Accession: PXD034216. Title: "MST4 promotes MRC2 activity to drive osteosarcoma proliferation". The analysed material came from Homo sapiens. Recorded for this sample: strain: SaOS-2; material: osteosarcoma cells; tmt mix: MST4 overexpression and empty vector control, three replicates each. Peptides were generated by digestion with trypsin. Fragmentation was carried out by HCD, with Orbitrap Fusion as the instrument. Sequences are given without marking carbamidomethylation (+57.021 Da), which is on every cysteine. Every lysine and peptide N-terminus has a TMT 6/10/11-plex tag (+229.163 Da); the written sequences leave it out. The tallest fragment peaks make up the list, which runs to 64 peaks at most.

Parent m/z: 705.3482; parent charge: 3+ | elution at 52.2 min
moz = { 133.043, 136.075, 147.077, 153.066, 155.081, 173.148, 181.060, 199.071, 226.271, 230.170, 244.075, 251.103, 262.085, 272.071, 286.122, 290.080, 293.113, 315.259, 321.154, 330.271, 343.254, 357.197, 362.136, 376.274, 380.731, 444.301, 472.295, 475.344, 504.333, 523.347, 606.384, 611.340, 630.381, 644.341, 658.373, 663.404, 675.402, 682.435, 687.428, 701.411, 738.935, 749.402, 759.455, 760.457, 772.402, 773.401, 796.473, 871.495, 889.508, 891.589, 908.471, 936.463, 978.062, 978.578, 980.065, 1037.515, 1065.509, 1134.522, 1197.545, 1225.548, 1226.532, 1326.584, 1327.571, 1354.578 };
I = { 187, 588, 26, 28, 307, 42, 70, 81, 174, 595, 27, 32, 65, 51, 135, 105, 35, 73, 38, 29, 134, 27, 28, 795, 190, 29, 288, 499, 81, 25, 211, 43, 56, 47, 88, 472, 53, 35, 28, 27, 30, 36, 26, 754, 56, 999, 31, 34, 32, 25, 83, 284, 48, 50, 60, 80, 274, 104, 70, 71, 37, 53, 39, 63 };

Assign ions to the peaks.
m/z 376.27: y1+
m/z 475.34: y2+
m/z 606.38: y3+
m/z 663.40: y4+
m/z 760.46: y5+
m/z 380.73: y5++
m/z 343.25: b1+
m/z 472.30: b2+
m/z 658.37: b3+
m/z 773.40: b4+
m/z 936.46: b5+
m/z 1065.51: b6+
m/z 1354.58: b8+
m/z 871.50: y6-H2O+
m/z 315.26: a1+
m/z 444.30: a2+
m/z 630.38: a3+
m/z 908.47: a5+
m/z 1037.52: a6+
m/z 1326.58: a8+
m/z 155.08: int PG
m/z 262.09: int EC-CO
m/z 272.07: int EC-H2O
m/z 286.12: int PGM
m/z 290.08: int EC
m/z 293.11: int YE
m/z 133.04: immonium C(cam)
m/z 136.08: immonium Y
m/z 230.17: whole tag

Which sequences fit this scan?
{"IEWDYECEPGMVK": "very high"}